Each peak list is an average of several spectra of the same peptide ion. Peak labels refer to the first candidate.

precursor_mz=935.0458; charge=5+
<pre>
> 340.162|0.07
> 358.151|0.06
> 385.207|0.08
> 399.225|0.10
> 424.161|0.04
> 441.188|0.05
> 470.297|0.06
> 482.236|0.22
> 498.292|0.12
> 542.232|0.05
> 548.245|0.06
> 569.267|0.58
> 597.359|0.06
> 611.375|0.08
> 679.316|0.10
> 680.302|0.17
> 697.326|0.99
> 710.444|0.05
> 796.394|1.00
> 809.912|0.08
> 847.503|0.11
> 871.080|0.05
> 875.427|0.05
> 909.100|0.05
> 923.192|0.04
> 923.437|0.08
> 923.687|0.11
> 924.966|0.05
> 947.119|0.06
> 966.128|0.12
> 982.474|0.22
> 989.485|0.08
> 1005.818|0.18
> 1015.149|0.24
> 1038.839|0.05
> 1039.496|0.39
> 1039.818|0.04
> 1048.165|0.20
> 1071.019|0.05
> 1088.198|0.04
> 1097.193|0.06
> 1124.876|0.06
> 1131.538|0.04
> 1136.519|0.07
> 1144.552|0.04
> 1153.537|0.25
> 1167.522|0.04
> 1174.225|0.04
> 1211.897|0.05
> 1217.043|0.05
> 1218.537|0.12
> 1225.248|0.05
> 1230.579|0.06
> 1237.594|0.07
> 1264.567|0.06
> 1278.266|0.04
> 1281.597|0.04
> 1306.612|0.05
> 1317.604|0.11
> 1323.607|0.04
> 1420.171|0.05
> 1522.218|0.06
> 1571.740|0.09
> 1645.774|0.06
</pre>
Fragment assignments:
- 482.236: y4
- 569.267: y5
- 697.326: y6
- 796.394: y7
- 982.474: y8
- 1039.496: y9
- 1153.537: y10
- 1281.597: y11
- 399.225: b4
- 498.292: b5
- 611.375: b6
- 710.444: b7
- 847.503: b8
- 809.912: b15(2+)
- 875.427: b16(2+)
- 924.966: b17(2+)
- 989.485: b18(2+)
- 1071.019: b19(2+)
- 1144.552: b20(2+)
- 1237.594: b22(2+)
- 871.080: b23(3+)
- 1420.171: b25(2+)
- 947.119: b25(3+)
- 966.128: b26(3+)
- 1522.218: b27(2+)
- 1015.149: b27(3+)
- 1571.740: b28(2+)
- 1048.165: b28(3+)
- 1097.193: b29(3+)
- 1230.579: b33(3+)
- 679.316: y6-18
- 680.302: y6-17
- 340.162: y6-18(2+)
- 1136.519: y10-17
- 1264.567: y11-17
- 470.297: a5
- 358.151: int. NGW
- 385.207: int. GLDV
Rank 1: LGLDVLVHGEAERNDMVEYFGEHLDGFVFTQNGWVQSYGSR, 99%
Intensity explained: 80% | Cleavages seen: 26 of 40 | Protein: 5-methyltetrahydropteroyltriglutamate--homocysteine methyltransferase (metE, P25665) | Position in protein: 475-515 | Organism: Escherichia coli | Order taken from the database: L1-D4, G9-D15, G21-E22, L24-D25, Y38-R41

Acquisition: Sample: Escherichia coli. Fragmentation: HCD.